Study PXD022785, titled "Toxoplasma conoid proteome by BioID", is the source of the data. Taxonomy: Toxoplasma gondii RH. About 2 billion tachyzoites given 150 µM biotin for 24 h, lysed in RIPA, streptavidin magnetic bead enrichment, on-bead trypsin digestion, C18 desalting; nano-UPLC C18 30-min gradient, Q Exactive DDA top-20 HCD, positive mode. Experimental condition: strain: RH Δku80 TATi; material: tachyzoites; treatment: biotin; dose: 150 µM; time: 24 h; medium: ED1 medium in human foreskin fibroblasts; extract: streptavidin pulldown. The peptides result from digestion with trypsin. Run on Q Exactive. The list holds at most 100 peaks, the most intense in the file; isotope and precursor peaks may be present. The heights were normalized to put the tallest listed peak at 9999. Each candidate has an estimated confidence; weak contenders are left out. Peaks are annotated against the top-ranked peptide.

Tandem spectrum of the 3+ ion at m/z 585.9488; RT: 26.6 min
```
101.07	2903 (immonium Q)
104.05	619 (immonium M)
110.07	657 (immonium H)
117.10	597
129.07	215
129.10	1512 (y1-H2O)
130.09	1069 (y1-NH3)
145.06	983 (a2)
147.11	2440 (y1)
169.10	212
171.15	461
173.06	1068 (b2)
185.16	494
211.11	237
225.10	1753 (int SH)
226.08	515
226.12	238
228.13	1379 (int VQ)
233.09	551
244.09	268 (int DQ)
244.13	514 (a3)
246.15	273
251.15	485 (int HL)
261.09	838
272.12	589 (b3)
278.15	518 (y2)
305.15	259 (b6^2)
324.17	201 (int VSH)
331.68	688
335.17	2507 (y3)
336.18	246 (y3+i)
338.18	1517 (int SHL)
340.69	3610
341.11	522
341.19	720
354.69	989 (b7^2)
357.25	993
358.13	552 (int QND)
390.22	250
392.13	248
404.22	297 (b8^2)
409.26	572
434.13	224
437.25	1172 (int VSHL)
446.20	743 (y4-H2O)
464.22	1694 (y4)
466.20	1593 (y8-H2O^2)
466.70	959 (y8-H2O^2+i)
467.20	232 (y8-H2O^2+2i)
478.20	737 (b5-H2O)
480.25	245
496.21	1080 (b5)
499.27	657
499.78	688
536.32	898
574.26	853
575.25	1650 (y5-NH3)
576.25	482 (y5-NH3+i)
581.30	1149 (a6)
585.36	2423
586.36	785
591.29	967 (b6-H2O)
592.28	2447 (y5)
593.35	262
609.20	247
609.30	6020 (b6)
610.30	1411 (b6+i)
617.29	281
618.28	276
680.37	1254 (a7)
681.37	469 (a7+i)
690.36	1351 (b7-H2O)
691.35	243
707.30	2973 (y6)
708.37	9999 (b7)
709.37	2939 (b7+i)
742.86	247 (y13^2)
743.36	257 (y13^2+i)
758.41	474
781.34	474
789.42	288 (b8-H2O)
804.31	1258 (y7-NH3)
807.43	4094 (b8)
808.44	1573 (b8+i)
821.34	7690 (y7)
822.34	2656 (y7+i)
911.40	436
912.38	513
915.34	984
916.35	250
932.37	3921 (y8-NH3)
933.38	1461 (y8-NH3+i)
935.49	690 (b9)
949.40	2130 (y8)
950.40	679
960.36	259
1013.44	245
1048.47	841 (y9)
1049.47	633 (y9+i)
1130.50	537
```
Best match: N(deam)GVSHLVVQNDQEGMK, probability 99%
PTMs: deamidation on N1; Formula: C72H118N22O27S; Theoretical neutral mass: 1754.8257 Da; Mass error: -0.7 ppm; Matched intensity: 79%; Residues the ladder does not order: N1-G2, S4-H5